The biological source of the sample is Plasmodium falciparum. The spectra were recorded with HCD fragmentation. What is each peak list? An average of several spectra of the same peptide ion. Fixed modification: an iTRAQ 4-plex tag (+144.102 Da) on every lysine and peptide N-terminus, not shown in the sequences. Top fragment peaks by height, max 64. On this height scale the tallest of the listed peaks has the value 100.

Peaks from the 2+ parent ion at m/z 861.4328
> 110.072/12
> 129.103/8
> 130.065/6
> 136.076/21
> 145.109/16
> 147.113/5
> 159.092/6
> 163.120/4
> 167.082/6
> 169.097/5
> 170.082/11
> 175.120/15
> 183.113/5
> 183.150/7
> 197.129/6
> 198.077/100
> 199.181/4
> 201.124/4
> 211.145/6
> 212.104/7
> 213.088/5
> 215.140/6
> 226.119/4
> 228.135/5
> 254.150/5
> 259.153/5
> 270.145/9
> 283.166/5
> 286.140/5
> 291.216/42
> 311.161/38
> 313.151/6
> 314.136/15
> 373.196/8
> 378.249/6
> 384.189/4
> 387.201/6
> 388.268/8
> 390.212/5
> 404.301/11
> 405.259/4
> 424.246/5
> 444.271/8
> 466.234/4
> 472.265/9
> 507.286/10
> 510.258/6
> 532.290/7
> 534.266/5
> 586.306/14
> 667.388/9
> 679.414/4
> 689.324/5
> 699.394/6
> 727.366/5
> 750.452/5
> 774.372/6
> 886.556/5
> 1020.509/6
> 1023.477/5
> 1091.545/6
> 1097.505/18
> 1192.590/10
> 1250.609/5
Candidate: NNVNIMQMVFPDR
How sure: 0.90
Elemental formula: C71[13C]3H120N21[15N]O21S2; Share of listed intensity explained: 17%; Stretches of unproven order: M6-V9, P11-D12
Fragment matches: y1 (175.120), y3 (387.201), y4 (534.266), y8 (1023.477), y10 (1250.609), b1 (259.153), b2 (373.196), b3 (472.265), b4 (586.306), b5 (699.394), a3 (444.271), tag ion (145.109)